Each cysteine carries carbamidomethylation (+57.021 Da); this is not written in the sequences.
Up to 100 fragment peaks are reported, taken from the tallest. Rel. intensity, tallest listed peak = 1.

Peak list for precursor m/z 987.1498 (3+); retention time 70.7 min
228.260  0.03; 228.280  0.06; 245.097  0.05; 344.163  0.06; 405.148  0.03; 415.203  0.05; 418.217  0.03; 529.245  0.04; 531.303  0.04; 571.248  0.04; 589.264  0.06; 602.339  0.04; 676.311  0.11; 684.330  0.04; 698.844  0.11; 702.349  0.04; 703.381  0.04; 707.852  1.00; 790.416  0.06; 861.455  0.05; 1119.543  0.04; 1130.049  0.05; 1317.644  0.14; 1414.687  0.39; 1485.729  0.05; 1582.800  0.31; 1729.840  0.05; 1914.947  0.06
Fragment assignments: none
Matches: unassigned

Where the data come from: The material is from Caulobacter vibrioides. Conditions of this sample: strain: NA1000 derivative; material: cells; extract: anti-FLAG co-immunoprecipitation after formaldehyde crosslinking. Protein cleavage by trypsin. MS/MS on Q Exactive Plus, fragmentation by HCD.